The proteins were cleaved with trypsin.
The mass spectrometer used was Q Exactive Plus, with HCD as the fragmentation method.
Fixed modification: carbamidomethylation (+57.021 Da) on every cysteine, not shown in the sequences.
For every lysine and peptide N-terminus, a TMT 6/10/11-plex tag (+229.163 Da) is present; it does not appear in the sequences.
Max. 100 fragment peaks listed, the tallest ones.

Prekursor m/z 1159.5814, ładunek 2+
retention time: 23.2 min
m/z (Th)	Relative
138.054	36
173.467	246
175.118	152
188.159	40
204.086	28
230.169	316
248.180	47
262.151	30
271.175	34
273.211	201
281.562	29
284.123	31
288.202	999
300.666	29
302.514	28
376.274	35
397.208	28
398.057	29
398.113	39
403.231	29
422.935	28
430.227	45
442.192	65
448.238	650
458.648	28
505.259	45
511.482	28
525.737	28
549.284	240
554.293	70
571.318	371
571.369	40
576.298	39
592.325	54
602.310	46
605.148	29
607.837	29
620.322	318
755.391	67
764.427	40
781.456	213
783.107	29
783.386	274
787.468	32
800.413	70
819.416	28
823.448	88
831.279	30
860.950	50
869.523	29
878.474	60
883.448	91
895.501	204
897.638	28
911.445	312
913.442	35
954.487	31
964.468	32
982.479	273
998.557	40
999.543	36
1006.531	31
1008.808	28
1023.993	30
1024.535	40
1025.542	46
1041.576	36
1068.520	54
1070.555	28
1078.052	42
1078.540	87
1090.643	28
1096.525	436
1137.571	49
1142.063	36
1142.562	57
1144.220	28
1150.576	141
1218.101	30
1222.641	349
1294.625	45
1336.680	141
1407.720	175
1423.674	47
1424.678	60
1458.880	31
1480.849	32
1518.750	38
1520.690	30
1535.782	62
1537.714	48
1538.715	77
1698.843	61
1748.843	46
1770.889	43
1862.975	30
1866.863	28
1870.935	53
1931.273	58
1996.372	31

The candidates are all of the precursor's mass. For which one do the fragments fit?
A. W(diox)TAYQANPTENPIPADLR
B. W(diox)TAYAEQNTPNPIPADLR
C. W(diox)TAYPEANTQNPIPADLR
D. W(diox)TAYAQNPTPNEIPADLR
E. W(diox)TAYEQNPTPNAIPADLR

A, that is, W(diox)TAYQANPTENPIPADLR.

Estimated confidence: 90%
Annotated peaks: 288.202: y_2 | 448.238: b_1 | 1096.525: b_7 | 571.318: y_5 | 1222.641: y_11 | 620.322: b_3 | 230.169: intact tag | 911.445: b_5 | 783.386: b_4 | 982.479: b_6 | 549.284: b_2 | 781.456: y_7 | 895.501: y_8 | 1407.720: y_13 | 175.118: y_1 | 1150.576: precursor-18^2+ | 1336.680: y_12 | 883.448: a_5 | 1538.715: b_11 isotope | 554.293: y_5-17 | 755.391: a_4 | 442.192: int NPTE | 1535.782: y_14 | 1698.843: y_15 | 1424.678: b_10 isotope | 878.474: y_8-17 | 592.325: a_3 | 1870.935: y_17 | 1537.714: b_11 | 1423.674: b_10 | 1025.542: y_9 isotope | 602.310: b_3-18 | 1294.625: b_9 | 1024.535: y_9 | 764.427: y_7-17 | 1518.750: y_14-17 | 271.175: y_2-17 | 964.468: b_6-18 | 954.487: a_6 | 284.123: int PAD | 1006.531: y_9-18 | 1520.690: b_11-17 | 403.231: y_3 | 397.208: int IPAD